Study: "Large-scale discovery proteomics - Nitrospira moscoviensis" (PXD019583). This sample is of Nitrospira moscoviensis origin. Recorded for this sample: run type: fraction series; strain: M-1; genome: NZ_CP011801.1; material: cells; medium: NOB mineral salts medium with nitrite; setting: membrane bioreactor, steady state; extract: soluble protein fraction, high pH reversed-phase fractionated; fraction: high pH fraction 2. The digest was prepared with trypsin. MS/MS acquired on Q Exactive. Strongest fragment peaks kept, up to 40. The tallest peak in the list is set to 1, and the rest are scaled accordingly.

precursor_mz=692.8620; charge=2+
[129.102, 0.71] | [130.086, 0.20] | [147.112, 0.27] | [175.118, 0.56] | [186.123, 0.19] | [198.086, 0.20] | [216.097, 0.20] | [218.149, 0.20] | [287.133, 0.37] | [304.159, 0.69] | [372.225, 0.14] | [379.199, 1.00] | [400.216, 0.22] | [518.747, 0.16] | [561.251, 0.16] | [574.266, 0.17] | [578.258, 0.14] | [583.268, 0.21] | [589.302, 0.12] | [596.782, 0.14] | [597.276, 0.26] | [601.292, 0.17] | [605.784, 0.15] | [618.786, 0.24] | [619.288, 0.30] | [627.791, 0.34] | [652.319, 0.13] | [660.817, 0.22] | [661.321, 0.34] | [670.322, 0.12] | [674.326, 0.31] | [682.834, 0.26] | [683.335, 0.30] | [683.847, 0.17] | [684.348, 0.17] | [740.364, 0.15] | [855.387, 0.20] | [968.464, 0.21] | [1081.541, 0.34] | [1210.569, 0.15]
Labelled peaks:
175.118 → y1
304.159 → y2
601.292 → y5
379.199 → y6^2
216.097 → b3
287.133 → b4
400.216 → b5
740.364 → y6-17
855.387 → y7-17
968.464 → y8-17
198.086 → b3-18
372.225 → a5
683.847 → precursor-18^2
684.348 → precursor-17^2
Best candidate: GSAALLDRPAEER
Estimated confidence: confident
Other contenders: none
PTMs: none | Calculated monoisotopic mass: 1383.7106 Da | Mass error: -0.9 ppm | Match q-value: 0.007 | Source protein: DNA 3'-5' helicase (NITMOv2_2264, A0A0K2GCJ6) | Taxon: Nitrospira moscoviensis | Order not shown by the fragments: G1-A3, L6-D7, P9-E11